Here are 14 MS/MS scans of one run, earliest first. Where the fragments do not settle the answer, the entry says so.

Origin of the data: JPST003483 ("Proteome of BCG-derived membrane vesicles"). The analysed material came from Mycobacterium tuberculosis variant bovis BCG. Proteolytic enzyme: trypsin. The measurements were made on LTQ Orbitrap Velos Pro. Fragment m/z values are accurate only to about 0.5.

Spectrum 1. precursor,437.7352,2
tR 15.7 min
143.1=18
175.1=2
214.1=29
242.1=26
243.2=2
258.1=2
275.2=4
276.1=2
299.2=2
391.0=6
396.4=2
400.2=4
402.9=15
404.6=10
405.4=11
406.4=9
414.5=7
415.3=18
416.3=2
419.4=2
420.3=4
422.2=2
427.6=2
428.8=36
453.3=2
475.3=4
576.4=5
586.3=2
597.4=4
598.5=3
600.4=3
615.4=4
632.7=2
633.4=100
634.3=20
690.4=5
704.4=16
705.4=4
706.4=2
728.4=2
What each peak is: 275.2 -> y2, 475.3 -> y4, 576.4 -> y5, 633.4 -> y6, 704.4 -> y7, 242.1 -> b2, 299.2 -> b3, 400.2 -> b4, 600.4 -> b6, 728.4 -> b7, 615.4 -> y6-H2O, 143.1 -> a1, 214.1 -> a2, 428.8 -> precursor-H2O^2+, 634.3 -> y6 isotope, 705.4 -> y7 isotope
Best hit: [+57.0215]-LAGTAEQK [0.85]; else none of these [0.15]

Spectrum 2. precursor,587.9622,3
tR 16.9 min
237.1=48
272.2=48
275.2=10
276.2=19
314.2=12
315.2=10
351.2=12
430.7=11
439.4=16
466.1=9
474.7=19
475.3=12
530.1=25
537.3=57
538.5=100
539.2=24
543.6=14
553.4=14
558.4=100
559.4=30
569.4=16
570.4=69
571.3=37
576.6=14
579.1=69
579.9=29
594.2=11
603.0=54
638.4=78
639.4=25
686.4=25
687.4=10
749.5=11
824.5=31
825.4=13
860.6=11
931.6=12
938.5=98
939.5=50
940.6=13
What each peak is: 558.4 -> y5, 686.4 -> y6, 314.2 -> b3, 749.5 -> b6, 439.4 -> b7^2+, 474.7 -> b8^2+, 538.5 -> b9^2+, 603.0 -> b10^2+, 559.4 -> y5 isotope, 687.4 -> y6 isotope
Best hit: ANQH[+57.0215]LQQAQQPQTGR [0.50]; else [+57.0215]-ANQHLQQAQQPQTGR [0.20]; else none of these [0.30]

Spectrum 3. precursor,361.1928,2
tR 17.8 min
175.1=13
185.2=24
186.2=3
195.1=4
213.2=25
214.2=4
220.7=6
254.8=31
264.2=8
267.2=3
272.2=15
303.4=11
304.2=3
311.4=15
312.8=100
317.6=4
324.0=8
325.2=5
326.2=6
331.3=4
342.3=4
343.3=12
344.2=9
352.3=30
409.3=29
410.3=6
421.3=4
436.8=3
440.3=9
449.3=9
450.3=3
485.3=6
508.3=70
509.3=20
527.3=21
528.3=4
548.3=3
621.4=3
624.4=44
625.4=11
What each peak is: 175.1 -> y1, 440.3 -> y4, 220.7 -> y4^2+, 527.3 -> y5, 624.4 -> y6, 312.8 -> y6^2+, 195.1 -> b2, 264.2 -> b3-H2O, 352.3 -> precursor-H2O^2+, 528.3 -> y5 isotope, 625.4 -> y6 isotope
Best hit: PPSHAGR [0.98]

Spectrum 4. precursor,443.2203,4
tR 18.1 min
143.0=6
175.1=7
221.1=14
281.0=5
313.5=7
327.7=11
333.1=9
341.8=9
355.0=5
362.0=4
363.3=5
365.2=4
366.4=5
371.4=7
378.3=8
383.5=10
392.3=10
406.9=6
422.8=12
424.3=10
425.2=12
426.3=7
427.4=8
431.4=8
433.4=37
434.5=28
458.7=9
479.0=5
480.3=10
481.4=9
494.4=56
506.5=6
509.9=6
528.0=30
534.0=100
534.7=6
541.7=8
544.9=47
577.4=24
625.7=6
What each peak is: 175.1 -> y1, 366.4 -> y5^2+, 458.7 -> y7^2+, 494.4 -> y8^2+, 544.9 -> y9^2+, 534.0 -> y13^3+, 341.8 -> b6^2+, 392.3 -> b7^2+, 143.0 -> a2
Best hit: GIM[+15.9949]HNLTAANPQH[+57.0215]HR [0.35]; else GIM[+15.9949]HNLTAANPQHH[+57.0215]R [0.35]; else none of these [0.30]

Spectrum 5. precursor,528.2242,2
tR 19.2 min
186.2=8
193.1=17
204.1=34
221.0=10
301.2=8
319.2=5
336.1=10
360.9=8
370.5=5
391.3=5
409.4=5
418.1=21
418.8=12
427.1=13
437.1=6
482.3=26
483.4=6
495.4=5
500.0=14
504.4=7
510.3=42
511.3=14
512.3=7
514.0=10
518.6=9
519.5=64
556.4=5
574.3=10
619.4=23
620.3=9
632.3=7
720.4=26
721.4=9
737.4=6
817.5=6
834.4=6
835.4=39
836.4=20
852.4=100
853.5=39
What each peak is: 204.1 -> y2, 319.2 -> y3, 482.3 -> y4, 619.4 -> y5, 720.4 -> y6, 360.9 -> y6^2+, 835.4 -> y7, 500.0 -> y8^2+, 221.0 -> b2, 336.1 -> b3, 437.1 -> b4, 574.3 -> b5, 737.4 -> b6, 852.4 -> b7, 186.2 -> y2-H2O, 817.5 -> y7-H2O, 556.4 -> b5-H2O, 834.4 -> b7-H2O, 193.1 -> a2, 301.2 -> y3-H2O or y5-H2O^2+, 519.5 -> precursor-H2O^2+, 483.4 -> y4 isotope, 620.3 -> y5 isotope, 721.4 -> y6 isotope, 836.4 -> y7 isotope, 853.5 -> b7 isotope
Best hit: GYDTHYDGK [0.99]

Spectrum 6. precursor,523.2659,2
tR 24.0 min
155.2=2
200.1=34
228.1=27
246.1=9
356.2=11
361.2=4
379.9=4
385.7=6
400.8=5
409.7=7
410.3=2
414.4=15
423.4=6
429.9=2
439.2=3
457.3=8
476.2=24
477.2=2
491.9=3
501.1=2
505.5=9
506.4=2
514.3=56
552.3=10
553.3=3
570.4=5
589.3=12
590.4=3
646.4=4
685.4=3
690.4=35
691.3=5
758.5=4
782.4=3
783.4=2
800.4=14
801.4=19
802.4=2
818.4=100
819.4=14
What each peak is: 246.1 -> y2, 361.2 -> y3, 476.2 -> y4, 589.3 -> y5, 690.4 -> y6, 818.4 -> y7, 409.7 -> y7^2+, 228.1 -> b2, 356.2 -> b3, 457.3 -> b4, 570.4 -> b5, 685.4 -> b6, 800.4 -> b7, 801.4 -> y7-NH3, 439.2 -> b4-H2O, 552.3 -> b5-H2O, 782.4 -> b7-H2O, 200.1 -> a2, 514.3 -> precursor-H2O^2+, 477.2 -> y4 isotope, 590.4 -> y5 isotope, 691.3 -> y6 isotope, 802.4 -> y7-NH3 isotope, 819.4 -> y7 isotope
Best hit: [+57.0215]-GIQTLDDAR [0.70]; else none of these [0.30]

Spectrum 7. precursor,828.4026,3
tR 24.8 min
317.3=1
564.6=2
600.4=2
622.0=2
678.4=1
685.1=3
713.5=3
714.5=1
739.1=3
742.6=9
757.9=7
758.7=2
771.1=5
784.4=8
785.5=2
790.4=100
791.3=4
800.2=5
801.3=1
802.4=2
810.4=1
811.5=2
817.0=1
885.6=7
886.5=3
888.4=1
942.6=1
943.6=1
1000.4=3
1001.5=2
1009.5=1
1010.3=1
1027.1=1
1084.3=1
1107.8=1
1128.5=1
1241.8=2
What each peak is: 713.5 -> y7, 885.6 -> y9, 1000.4 -> y10, 771.1 -> y15^2+, 739.1 -> y21^3+, 757.9 -> y22^3+, 790.4 -> y23^3+, 742.6 -> b14^2+, 800.2 -> b15^2+, 784.4 -> y23-H2O^3+, 714.5 -> y7 isotope, 886.5 -> y9 isotope, 1001.5 -> y10 isotope
Best hit: DPGPVSRPHPSDLQN[+0.9840]GDLPADAAR [0.90]

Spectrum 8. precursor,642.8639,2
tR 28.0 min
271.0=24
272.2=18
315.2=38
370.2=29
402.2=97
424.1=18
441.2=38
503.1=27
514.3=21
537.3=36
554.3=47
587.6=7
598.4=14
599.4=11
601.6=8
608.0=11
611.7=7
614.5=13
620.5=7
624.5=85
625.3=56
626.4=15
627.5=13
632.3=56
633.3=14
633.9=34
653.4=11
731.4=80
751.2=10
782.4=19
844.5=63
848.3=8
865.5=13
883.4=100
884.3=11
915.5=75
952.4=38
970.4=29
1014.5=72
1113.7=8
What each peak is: 315.2 -> y3, 402.2 -> y4, 503.1 -> y5, 632.3 -> y6, 731.4 -> y7, 844.5 -> y8, 915.5 -> y9, 1014.5 -> y10, 1113.7 -> y11, 271.0 -> b3, 370.2 -> b4, 441.2 -> b5, 554.3 -> b6, 653.4 -> b7, 782.4 -> b8, 883.4 -> b9, 970.4 -> b10, 424.1 -> b5-NH3, 865.5 -> b9-H2O, 952.4 -> b10-H2O, 633.9 -> precursor-H2O^2+, 633.3 -> y6 isotope, 884.3 -> b9 isotope
Best hit: [+57.0215]-GGVVAIVETSPAK [0.70]; else none of these [0.30]

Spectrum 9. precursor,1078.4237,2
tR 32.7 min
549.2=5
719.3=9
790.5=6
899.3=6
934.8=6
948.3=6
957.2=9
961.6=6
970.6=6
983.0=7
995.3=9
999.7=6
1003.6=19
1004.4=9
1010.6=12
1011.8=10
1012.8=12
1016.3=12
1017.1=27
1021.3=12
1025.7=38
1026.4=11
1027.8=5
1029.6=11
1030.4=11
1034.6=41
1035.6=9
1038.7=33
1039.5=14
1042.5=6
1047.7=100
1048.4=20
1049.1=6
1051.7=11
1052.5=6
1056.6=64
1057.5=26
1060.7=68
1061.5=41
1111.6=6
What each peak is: 549.2 -> y5, 719.3 -> y7, 790.5 -> y8, 1010.6 -> y10, 1111.6 -> y11, 957.2 -> y17^2+
Best hit: DGAPLMYDETGYAGLSDTAR plus an iron(III) ion in place of three protons (+52.911 Da), site not determined [0.40]; else none of these [0.60]

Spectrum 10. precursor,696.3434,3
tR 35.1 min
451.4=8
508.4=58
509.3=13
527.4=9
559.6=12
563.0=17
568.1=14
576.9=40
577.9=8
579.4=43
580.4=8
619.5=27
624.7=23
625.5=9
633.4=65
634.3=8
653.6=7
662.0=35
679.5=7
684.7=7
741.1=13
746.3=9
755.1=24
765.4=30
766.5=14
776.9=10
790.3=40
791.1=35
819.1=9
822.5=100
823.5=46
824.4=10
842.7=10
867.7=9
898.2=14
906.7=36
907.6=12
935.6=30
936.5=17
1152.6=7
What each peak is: 451.4 -> y3, 508.4 -> y4, 579.4 -> y5, 765.4 -> y6, 822.5 -> y7, 935.6 -> y8, 842.7 -> y14^2+, 906.7 -> y15^2+, 527.4 -> b8^2+, 1152.6 -> b9, 576.9 -> b9^2+, 633.4 -> b10^2+, 662.0 -> b11^2+, 755.1 -> b12^2+, 790.3 -> b13^2+, 819.1 -> b14^2+, 509.3 -> y4 isotope, 580.4 -> y5 isotope, 766.5 -> y6 isotope, 823.5 -> y7 isotope, 936.5 -> y8 isotope
Best hit: FQQDH[+57.0215]PDQVLGWAGYLR [0.50]; else [+57.0215]-FQQDHPDQVLGWAGYLR [0.10]; else FQQD[+57.0215]HPDQVLGWAGYLR [0.05]; else FQQDHPD[+57.0215]QVLGWAGYLR [0.05]; else none of these [0.30]

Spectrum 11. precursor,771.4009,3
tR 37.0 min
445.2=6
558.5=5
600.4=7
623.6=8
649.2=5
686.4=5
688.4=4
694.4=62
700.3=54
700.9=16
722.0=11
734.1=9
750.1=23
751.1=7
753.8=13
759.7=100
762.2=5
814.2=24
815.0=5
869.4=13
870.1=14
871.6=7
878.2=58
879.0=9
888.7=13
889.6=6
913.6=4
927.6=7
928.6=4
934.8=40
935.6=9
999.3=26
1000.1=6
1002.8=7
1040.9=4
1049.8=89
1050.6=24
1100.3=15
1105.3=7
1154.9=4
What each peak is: 694.4 -> y5, 750.1 -> y12^2+, 878.2 -> y14^2+, 934.8 -> y15^2+, 999.3 -> y16^2+, 1049.8 -> y17^2+, 734.1 -> y18^3+, 445.2 -> b4, 686.4 -> b6, 913.6 -> b8, 700.3 -> y11^2+ or y17^3+, 814.2 -> y13^2+ or b7, 869.4 -> y14-NH3^2+ or y14-H2O^2+, 1100.3 -> y8 or y18^2+
Best hit: ITTEIQQVGLEVLH[+57.0215]EENFR [0.60]; else ITTEIQQVGLEVLHE[+57.0215]ENFR [0.05]; else ITTEIQQVGLEVLHEE[+57.0215]NFR [0.05]; else none of these [0.30]

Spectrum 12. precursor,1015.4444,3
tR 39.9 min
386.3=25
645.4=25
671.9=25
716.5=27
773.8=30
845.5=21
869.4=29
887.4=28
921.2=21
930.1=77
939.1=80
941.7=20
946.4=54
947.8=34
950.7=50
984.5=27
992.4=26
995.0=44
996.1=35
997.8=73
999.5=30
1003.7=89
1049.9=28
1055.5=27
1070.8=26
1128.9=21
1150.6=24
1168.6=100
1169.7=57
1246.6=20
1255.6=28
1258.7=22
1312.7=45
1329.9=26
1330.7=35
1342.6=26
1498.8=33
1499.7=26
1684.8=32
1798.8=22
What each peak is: 386.3 -> y3, 645.4 -> y6, 716.5 -> y7, 845.5 -> y8, 946.4 -> y9, 1246.6 -> y13, 773.8 -> y15^2+, 939.1 -> y18^2+, 995.0 -> y19^2+, 869.4 -> b8, 984.5 -> b9, 1055.5 -> b10, 1168.6 -> b11, 1255.6 -> b12, 1312.7 -> b13, 1498.8 -> b14, 1684.8 -> b15, 1798.8 -> b16, 950.7 -> b17^2+, 1049.9 -> b20^2+, 999.5 -> y10-H2O, 1342.6 -> y14-H2O, 671.9 -> y14-H2O^2+, 930.1 -> y18-H2O^2+, 1150.6 -> b11-H2O, 941.7 -> b17-H2O^2+, 1169.7 -> b11 isotope, 1499.7 -> b14 isotope
Best hit: AN[+0.9840]GSFYEVDAISGWWNTGAATEADGSPNR [0.85]; else none of these [0.15]

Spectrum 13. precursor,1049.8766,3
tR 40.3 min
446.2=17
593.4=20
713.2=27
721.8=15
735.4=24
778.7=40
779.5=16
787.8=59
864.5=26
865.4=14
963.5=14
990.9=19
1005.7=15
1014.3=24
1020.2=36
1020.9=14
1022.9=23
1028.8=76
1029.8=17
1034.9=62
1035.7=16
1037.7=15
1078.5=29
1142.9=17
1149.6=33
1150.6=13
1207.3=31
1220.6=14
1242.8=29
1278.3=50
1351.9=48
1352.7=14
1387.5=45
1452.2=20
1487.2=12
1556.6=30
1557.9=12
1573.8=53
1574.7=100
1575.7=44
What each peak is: 446.2 -> y4, 593.4 -> y5, 735.4 -> y7, 864.5 -> y8, 963.5 -> y9, 1078.5 -> y10, 1149.6 -> y11, 1220.6 -> y12, 1574.7 -> y16, 1573.8 -> b14, 1207.3 -> b23^2+, 1242.8 -> b24^2+, 1278.3 -> b25^2+, 1351.9 -> b26^2+, 1387.5 -> b27^2+, 1487.2 -> b29^2+, 787.8 -> y16^2+ or b14^2+, 1142.9 -> b22^2+ or y23^2+, 865.4 -> y8 isotope, 1150.6 -> y11 isotope, 1575.7 -> y16 isotope
Best hit: [+57.0215]-TIDEVFTGKPLTTIPVGTAADVEAAFAEAR [0.15]; else TIDE[+57.0215]VFTGKPLTTIPVGTAADVEAAFAEAR [0.10]; else TIDEVFTGK[+57.0215]PLTTIPVGTAADVEAAFAEAR [0.10]; else TID[+57.0215]EVFTGKPLTTIPVGTAADVEAAFAEAR [0.05]; else none of these [0.60]

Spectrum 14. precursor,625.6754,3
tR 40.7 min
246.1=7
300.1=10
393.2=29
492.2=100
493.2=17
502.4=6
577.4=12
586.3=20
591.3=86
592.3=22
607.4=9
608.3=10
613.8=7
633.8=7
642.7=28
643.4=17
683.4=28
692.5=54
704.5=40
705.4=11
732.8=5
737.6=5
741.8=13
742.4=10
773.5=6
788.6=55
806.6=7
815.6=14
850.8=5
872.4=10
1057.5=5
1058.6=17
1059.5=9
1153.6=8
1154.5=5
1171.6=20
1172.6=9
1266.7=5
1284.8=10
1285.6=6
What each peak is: 246.1 -> y2, 393.2 -> y3, 492.2 -> y4, 591.3 -> y5, 704.5 -> y6, 788.6 -> y15^2+, 300.1 -> b2, 773.5 -> b7, 872.4 -> b8, 1058.6 -> b10, 1171.6 -> b11, 586.3 -> b11^2+, 1284.8 -> b12, 642.7 -> b12^2+, 692.5 -> b13^2+, 741.8 -> b14^2+, 815.6 -> b15^2+, 850.8 -> b16^2+, 1153.6 -> b11-H2O, 577.4 -> b11-H2O^2+, 1266.7 -> b12-H2O, 633.8 -> b12-H2O^2+, 683.4 -> b13-H2O^2+, 732.8 -> b14-H2O^2+, 806.6 -> b15-H2O^2+, 493.2 -> y4 isotope, 592.3 -> y5 isotope, 705.4 -> y6 isotope, 1059.5 -> b10 isotope, 1172.6 -> b11 isotope, 1285.6 -> b12 isotope
Best hit: LWTTN[+0.9840]GVVADLLVVM[+15.9949]AR [0.90]